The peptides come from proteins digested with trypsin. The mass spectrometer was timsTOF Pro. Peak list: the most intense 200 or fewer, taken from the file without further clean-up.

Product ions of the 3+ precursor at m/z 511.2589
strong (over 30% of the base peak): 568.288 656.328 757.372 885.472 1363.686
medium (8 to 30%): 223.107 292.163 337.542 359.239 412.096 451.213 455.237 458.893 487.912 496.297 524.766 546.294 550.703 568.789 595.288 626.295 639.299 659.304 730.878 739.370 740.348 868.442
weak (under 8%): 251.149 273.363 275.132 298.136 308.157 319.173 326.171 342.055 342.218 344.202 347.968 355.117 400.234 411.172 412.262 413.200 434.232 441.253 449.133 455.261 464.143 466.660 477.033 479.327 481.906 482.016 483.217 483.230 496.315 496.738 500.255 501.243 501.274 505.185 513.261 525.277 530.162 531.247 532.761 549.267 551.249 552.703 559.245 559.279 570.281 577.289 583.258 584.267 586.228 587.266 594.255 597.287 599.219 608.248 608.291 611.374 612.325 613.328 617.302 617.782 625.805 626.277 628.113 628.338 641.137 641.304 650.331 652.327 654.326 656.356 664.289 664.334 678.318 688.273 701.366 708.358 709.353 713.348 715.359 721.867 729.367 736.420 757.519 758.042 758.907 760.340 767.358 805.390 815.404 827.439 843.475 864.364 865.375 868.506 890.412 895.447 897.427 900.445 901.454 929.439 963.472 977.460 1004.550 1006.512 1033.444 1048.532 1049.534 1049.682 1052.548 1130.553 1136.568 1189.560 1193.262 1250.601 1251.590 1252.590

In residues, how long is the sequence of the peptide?
Residues: 13.

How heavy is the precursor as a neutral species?
Using (m/z − 1.00728) × 3, the mass is 1530.755 Da.

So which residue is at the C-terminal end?
Arginine, written R.

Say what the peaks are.
int. HL (251.149); int. YK (292.163); int. PID (326.171); y(3)-NH3 (342.218); y(3) (359.239); int. PIDS (413.200); y(7)-H2O²⁺ (434.232); y(4) (496.297); y(8)²⁺ (524.766); y(9)-H2O²⁺ (559.279); y(9)²⁺ (568.288); y(9)²⁺ iso1 (568.789); b(10)²⁺ (587.266); y(10)²⁺ (625.805); y(5)-NH3 (639.299); y(5) (656.328); y(12)-H2O²⁺ (721.867); y(12)²⁺ (730.878); y(6)-H2O (739.370); y(6)-NH3 (740.348); y(6) (757.372); y(7)-NH3 (868.442); y(7) (885.472); y(8) (1048.532); y(8) iso1 (1049.534); y(10) (1250.601); y(11) (1363.686)

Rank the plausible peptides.
APIDSYKTC(cam)HLAR (prob. 0.99)

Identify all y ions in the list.
y3, y4, y5, y6, y7, y8, y9, y10, y11 and y12.

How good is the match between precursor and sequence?
Calculation gives m/z 511.2610, hence an error of -4.2 ppm.

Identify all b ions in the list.
b10.

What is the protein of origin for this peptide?
Serotransferrin (LOC115169858, A0A674DA93, Salmo trutta), residues 257 to 269; the same sequence is also encoded elsewhere (other genes: 5).